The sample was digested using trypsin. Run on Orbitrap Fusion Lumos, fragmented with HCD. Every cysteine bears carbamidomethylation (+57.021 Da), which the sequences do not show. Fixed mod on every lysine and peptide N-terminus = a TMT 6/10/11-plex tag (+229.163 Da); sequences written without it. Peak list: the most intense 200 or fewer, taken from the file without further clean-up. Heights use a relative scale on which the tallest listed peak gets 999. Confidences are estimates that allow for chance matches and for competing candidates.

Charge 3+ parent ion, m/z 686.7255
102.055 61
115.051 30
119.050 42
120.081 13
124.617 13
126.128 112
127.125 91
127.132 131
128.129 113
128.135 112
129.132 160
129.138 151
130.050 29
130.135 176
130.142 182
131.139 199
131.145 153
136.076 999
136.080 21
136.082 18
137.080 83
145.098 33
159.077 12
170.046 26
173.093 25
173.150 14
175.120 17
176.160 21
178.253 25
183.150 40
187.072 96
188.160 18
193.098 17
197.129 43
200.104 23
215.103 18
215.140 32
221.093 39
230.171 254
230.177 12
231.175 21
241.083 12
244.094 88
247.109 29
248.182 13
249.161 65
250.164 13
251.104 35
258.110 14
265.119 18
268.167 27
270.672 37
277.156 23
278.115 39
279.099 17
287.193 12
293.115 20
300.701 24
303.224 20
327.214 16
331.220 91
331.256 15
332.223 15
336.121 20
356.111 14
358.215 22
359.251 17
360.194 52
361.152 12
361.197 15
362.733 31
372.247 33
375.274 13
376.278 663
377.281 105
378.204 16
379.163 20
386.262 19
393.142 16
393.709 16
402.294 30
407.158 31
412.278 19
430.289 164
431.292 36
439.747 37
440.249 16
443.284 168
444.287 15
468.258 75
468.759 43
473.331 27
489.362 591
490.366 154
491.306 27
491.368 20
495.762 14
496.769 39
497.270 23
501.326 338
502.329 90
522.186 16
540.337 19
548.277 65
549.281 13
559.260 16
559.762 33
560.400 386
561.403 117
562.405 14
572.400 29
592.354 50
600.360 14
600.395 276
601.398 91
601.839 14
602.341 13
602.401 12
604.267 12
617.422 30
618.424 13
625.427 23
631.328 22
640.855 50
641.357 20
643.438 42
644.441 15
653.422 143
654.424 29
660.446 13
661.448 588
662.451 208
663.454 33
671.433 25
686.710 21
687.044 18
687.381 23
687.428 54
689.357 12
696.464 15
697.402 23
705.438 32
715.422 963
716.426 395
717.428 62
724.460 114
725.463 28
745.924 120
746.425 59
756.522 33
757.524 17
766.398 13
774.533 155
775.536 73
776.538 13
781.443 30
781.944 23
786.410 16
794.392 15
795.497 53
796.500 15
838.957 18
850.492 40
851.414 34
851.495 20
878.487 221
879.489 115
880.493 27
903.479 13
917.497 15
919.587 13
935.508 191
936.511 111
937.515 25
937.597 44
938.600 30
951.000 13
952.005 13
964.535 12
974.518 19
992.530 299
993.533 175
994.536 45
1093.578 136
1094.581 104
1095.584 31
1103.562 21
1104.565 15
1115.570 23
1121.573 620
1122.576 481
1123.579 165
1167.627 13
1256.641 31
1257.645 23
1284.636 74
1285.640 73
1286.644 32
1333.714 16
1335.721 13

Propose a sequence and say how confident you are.
TVAVDYGGEYLTAIK
Posterior probability: 99%

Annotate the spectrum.
376.278: y1+; 489.362: y2+; 560.400: y3+; 661.448: y4+; 774.533: y5+; 937.597: y6+; 331.220: b1+; 430.289: b2+; 501.326: b3+; 600.395: b4+; 715.422: b5+; 878.487: b6+; 935.508: b7+; 992.530: b8+; 1121.573: b9+; 1284.636: b10+; 359.251: y1-NH3+; 643.438: y4-H2O+; 756.522: y5-H2O+; 919.587: y6-H2O+; 412.278: b2-H2O+; 917.497: b7-H2O+; 974.518: b8-H2O+; 1103.562: b9-H2O+; 303.224: a1+; 402.294: a2+; 473.331: a3+; 572.400: a4+; 687.428: a5+; 850.492: a6+; 964.535: a8+; 1093.578: a9+; 1256.641: a10+; 115.051: internal-GG; 145.098: internal-TA-CO; 159.077: internal-GE-CO; 173.093: internal-TA; 187.072: internal-GE; 193.098: internal-YG-CO; 197.129: internal-LT-H2O; 215.103: internal-VD; 215.140: internal-LT; 221.093: internal-YG; 244.094: internal-GGE; 249.161: internal-YL-CO; 251.104: internal-DY-CO; 265.119: internal-EY-CO; 277.156: internal-YL; 278.115: internal-YGG; 279.099: internal-DY; 293.115: internal-EY; 336.121: internal-DYG; 360.194: internal-YLT-H2O; 378.204: internal-YLT; 393.142: internal-DYGG; 407.158: internal-YGGE; 102.055: imm(E); 136.076: imm(Y); 230.171: intact tag; 126.128: tag reporter; 127.125: tag reporter; 127.132: tag reporter; 128.129: tag reporter; 128.135: tag reporter; 129.132: tag reporter; 129.138: tag reporter; 130.135: tag reporter; 130.142: tag reporter; 131.139: tag reporter; 131.145: tag reporter; 137.080: imm(Y) isotope; 231.175: intact tag isotope; 250.164: internal-YL-CO isotope; 332.223: b1+ isotope; 361.197: internal-YLT-H2O isotope; 377.281: y1+ isotope; 431.292: b2+ isotope; 490.366: y2+ isotope; 491.368: y2+ 2nd isotope; 502.329: b3+ isotope; 561.403: y3+ isotope; 562.405: y3+ 2nd isotope; 601.398: b4+ isotope; 602.401: b4+ 2nd isotope; 644.441: y4-H2O+ isotope; 662.451: y4+ isotope; 663.454: y4+ 2nd isotope; 716.426: b5+ isotope; 717.428: b5+ 2nd isotope; 757.524: y5-H2O+ isotope; 775.536: y5+ isotope; 776.538: y5+ 2nd isotope; 851.495: a6+ isotope; 879.489: b6+ isotope; 880.493: b6+ 2nd isotope; 936.511: b7+ isotope; 937.515: b7+ 2nd isotope; 938.600: y6+ isotope; 993.533: b8+ isotope; 994.536: b8+ 2nd isotope; 1094.581: a9+ isotope; 1095.584: a9+ 2nd isotope; 1104.565: b9-H2O+ isotope; 1122.576: b9+ isotope; 1123.579: b9+ 2nd isotope; 1257.645: a10+ isotope; 1285.640: b10+ isotope; 1286.644: b10+ 2nd isotope

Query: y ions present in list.
y1, y2, y3, y4, y5 and y6.

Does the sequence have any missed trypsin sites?
Missed cleavages: none.

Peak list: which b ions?
b1, b2, b3, b4, b5, b6, b7, b8, b9 and b10.

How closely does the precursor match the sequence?
Against the calculated m/z of 686.7223, the error is +4.7 ppm.